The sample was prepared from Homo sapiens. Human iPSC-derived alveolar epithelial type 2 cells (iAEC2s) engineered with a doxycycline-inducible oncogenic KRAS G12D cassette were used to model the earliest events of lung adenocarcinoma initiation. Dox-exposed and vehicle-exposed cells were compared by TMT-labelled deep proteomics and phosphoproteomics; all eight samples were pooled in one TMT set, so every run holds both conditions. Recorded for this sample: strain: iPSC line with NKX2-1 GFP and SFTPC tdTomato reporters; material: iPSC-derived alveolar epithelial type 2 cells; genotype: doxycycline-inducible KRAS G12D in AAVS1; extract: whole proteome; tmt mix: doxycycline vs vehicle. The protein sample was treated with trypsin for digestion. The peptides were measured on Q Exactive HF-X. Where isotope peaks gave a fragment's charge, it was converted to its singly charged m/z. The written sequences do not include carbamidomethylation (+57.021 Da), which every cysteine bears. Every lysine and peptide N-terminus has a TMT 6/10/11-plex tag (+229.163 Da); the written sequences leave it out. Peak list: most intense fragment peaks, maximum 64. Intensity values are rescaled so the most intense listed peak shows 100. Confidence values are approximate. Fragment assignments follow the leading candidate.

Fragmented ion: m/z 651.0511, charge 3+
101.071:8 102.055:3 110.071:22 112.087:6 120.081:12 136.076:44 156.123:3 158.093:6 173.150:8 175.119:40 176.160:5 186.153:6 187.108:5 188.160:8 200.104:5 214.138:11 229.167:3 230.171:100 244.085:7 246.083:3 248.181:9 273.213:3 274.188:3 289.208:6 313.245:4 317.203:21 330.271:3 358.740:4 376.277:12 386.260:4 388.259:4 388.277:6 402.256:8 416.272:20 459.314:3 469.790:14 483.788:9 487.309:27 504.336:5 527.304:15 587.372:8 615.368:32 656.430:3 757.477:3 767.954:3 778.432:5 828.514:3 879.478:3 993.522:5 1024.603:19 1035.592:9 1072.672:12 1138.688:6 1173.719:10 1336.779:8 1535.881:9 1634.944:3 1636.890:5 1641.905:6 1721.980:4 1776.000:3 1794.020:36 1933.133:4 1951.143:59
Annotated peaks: 175.119 y1; 1072.672 y8; 1173.719 y9; 1336.779 y10; 1535.881 y12; 1634.944 y13; 317.203 b1; 416.272 b2; 487.309 b3; 615.368 b4; 778.432 b5; 879.478 b6; 993.522 b8; 767.954 b11++; 158.093 y1-NH3; 757.477 y4-NH3; 828.514 y5-NH3; 289.208 a1; 388.277 a2; 459.314 a3; 587.372 a4; 1951.143 prec; 101.071 Q immonium; 102.055 E immonium; 112.087 R-NH3 immonium; 136.076 Y immonium; 230.171 cleaved tag
Rank 1: SVAQYTGGIAKLER
Match confidence: very high, 99%
Alternatives: -
PTMs: only the fixed ones
Formula: C81[13C]8H149N21[15N]2O25
Theoretical neutral mass: 1950.1304 Da
Precursor mass error: +0.5 ppm
Bond coverage: 9 of 13
Source protein: Mitochondrial-processing peptidase subunit alpha (PMPCA, Q10713)
Residues: 289-302
Measured neutral mass: 1950.131 Da